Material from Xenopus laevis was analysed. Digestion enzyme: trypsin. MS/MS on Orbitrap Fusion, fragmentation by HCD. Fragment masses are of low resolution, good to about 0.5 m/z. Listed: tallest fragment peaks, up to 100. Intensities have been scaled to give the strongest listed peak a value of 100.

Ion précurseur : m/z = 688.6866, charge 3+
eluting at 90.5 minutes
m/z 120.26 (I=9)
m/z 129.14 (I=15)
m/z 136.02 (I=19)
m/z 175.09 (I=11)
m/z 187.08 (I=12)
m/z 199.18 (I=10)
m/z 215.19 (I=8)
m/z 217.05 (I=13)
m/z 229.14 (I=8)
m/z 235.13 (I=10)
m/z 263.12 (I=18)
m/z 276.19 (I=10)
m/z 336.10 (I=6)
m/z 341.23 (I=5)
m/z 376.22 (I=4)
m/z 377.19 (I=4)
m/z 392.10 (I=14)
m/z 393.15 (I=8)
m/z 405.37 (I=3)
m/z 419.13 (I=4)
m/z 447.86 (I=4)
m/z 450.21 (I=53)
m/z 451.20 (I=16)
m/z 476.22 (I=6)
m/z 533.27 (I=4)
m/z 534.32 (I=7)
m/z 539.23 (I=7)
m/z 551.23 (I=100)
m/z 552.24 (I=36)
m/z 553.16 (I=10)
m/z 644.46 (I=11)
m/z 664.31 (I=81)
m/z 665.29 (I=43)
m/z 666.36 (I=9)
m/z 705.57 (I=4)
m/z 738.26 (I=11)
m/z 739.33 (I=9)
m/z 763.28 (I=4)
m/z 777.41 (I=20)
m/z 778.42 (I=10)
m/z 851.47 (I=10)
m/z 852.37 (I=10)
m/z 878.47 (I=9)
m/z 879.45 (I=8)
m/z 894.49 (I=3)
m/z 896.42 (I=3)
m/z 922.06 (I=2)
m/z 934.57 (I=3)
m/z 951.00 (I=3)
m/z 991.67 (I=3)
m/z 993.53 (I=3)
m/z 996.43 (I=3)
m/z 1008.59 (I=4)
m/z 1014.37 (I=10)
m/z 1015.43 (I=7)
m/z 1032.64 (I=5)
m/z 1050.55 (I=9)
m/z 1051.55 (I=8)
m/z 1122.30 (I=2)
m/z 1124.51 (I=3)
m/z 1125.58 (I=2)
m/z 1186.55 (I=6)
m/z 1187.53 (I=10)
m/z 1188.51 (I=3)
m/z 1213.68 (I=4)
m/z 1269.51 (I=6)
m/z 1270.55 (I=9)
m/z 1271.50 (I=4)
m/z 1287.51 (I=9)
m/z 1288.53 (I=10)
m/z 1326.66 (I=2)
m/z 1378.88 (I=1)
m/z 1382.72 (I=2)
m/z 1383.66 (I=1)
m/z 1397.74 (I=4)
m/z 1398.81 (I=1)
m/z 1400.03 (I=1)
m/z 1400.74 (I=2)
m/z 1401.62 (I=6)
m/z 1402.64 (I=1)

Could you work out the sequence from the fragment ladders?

For the precursor at m/z 688.6866 in charge state 3+, the neutral mass is 2063.038 Da.

y series, read from the C-terminus, beginning at water plus a proton (19.018):
y1 175.09: +156.07 = R
y 450.21: +275.12 = tentatively F + K/Q, or K/Q + M(+15.99), order unknown
y 551.23: +101.02 = T
y 664.31: +113.08 = L/I
y 777.41: +113.10 = L/I
y 878.47: +101.06 = T
y 993.53: +115.06 = D
y 1050.55: +57.02 = G
y 1213.68: +163.13 = Y
y 1326.66: +112.98 = L/I
y 1397.74: +71.08 = A
MH+ minus the last y ion: 666.31 = a gap of unknown composition

b series from the N-terminal end, starting value H+ (1.007):
b2 263.12: +262.11 = tentatively D + F, or D + M(+15.99), or M + M, or V + Y, order unknown
b3 392.10: +128.98 = E
b4 539.23: +147.13 = F
b6 738.26: +199.03 = tentatively A + K/Q, order unknown
b7 851.47: +113.21 = L/I
b8 1014.37: +162.90 = Y
b10 1186.55: +172.18 = tentatively A + T, or D + G, order unknown
b11 1287.51: +100.96 = T
b12 1400.74: +113.23 = L/I

Across the two ladders, b 539.23 to the complement of y 1397.74: 128.08 = K/Q

These steps get as far as {262.11}EF(K/Q)ALYGDTLLT{275.12}R, leaving the gaps open. Each L may be isoleucine.

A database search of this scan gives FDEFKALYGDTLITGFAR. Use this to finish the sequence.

262.11: FD, 262.095 by calculation
275.12: GFA, 275.127 by calculation
Its calculated mass is 2063.036 Da, and the precursor gives 2063.038.

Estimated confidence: confident
Labelled peaks:
immonium Y 136.02
y1 175.09
y2-NH3 229.14
a2 235.13
b2 263.12
y5++ 276.19
y3-NH3 376.22
b3 392.10
y4 450.21
y4 iso1 451.20
y5-H2O 533.27
y5-NH3 534.32
b4 539.23
y5 551.23
y5 iso1 552.24
b11++ 644.46
y6 664.31
y6 iso1 665.29
b6 738.26
y14++ 763.28
y7 777.41
y7 iso1 778.42
b7 851.47
y8 878.47
y9 993.53
b8-H2O 996.43
b8 1014.37
b8 iso1 1015.43
y10 1050.55
b10 1186.55
y11 1213.68
b11-H2O 1269.51
b11-NH3 1270.55
b11-NH3 iso1 1271.50
b11 1287.51
y12 1326.66
y13 1397.74
y13 iso1 1398.81
b12 1400.74